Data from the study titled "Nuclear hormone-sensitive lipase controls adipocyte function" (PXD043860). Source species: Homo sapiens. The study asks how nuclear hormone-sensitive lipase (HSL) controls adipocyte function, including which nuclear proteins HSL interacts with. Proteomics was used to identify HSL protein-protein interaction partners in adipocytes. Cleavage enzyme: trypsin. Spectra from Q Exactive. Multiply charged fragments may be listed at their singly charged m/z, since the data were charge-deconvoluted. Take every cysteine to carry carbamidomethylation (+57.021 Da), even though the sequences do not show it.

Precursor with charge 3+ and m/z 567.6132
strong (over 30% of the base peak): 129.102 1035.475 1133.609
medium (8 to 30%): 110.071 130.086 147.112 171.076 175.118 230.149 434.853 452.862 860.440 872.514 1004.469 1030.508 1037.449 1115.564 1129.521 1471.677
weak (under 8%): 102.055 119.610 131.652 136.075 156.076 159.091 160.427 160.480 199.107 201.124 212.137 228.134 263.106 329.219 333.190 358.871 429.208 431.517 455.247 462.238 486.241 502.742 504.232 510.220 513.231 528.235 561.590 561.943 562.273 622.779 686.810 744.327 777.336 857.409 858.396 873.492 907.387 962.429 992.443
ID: TKVQDHSKAEDEWK
Estimated probability: 99%
Molecular formula: C73H113N21O26
Precursor error: +0.7 ppm
Matched intensity: 38%
Backbone bonds with an ion: 8 of 13
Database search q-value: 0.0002
Order taken from the database: T1-K2, H6-K8, A9-D11
Identified fragments: [(102.06, "immonium E"), (110.07, "immonium H"), (129.10, "y1-H2O"), (130.09, "y1-NH3"), (147.11, "y1"), (159.09, "immonium W"), (212.14, "b2-H2O"), (230.15, "b2"), (329.22, "b3"), (333.19, "y2"), (462.24, "y3"), (561.94, "parent-NH3^3"), (562.27, "parent-NH3^3 M+1"), (622.78, "y10^2"), (686.81, "y11^2"), (777.34, "y6"), (1129.52, "y9"), (1471.68, "y12")]